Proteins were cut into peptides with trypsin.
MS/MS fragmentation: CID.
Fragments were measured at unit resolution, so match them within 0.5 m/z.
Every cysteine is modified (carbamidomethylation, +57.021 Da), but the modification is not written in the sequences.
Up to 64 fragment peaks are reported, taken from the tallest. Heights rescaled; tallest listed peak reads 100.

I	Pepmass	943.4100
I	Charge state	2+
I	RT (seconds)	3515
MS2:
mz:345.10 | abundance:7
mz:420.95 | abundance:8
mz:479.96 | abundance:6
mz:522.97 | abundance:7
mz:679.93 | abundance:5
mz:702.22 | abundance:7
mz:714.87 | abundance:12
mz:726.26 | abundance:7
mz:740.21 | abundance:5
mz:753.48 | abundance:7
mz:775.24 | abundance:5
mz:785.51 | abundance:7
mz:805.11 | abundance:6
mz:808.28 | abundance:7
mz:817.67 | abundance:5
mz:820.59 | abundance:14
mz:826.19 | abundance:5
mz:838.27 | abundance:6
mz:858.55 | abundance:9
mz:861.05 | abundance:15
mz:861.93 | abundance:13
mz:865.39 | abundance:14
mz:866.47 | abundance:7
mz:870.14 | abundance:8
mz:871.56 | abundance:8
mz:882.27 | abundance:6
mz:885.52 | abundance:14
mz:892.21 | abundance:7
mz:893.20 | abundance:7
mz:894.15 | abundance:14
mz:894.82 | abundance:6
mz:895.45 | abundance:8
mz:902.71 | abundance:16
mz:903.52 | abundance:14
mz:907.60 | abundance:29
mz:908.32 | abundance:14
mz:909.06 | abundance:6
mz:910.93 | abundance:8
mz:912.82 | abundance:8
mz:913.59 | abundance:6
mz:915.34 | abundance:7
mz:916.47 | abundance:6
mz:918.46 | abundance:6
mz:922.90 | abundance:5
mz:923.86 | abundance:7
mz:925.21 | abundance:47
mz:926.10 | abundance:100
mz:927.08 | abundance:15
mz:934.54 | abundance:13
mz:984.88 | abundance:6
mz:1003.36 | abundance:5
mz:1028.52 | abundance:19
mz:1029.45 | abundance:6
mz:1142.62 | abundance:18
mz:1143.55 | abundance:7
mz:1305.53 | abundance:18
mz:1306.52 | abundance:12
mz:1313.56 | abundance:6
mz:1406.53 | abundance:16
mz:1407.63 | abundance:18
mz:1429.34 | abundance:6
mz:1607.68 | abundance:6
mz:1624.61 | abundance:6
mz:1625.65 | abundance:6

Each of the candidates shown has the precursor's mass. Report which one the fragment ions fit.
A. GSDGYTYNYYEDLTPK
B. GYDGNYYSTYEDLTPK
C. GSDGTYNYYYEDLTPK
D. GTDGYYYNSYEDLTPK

A. Matched b and y ion counts: 13 for A, 5 for B, 10 for C and 7 for D.

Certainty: confident
Fragment assignments: 345.10 = y3, 702.22 = y6, 726.26 = b7-H2O, 785.51 = y12++, 858.55 = b8, 865.39 = y7, 866.47 = y7 13C, 871.56 = y14++, 934.54 = parent-H2O++, 1003.36 = b9-H2O, 1028.52 = y8, 1029.45 = y8 13C, 1142.62 = y9, 1143.55 = y9 13C, 1305.53 = y10, 1306.52 = y10 13C, 1313.56 = b11, 1406.53 = y11, 1624.61 = b14-H2O, 1625.65 = b14-NH3